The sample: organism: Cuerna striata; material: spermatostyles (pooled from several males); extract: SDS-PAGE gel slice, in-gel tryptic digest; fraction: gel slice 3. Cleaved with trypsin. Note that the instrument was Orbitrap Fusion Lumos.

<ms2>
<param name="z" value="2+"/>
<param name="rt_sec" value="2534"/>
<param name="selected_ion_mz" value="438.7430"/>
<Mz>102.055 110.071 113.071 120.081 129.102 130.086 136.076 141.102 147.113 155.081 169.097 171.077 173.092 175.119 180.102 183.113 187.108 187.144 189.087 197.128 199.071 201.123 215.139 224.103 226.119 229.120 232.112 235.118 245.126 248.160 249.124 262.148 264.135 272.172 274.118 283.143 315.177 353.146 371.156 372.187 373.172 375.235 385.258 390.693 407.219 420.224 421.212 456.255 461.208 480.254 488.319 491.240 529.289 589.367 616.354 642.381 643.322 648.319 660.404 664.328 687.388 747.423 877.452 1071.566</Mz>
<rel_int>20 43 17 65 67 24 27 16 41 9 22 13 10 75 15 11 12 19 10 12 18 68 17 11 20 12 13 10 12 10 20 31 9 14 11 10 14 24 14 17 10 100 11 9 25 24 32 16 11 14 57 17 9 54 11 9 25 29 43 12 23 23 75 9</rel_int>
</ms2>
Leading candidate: ESATILSR - very strong, 99%
Chemical formula: C36H65N11O14
Precursor error: +0.2 ppm
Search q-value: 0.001
Source protein: Lipocalin/cytosolic fatty-acid binding domain-containing protein (g.17698, A0A1B6GWE0)
Position in protein: 145-152
Measured neutral mass: 875.471 Da
Stretches of unproven order: E1-S2
Interpreted peaks:
102.06	a1
175.12	y1
189.09	a2
199.07	b2-H2O
245.13	y2-NH3
262.15	y2
371.16	b4-H2O
375.24	y3
488.32	y4
589.37	y5
660.40	y6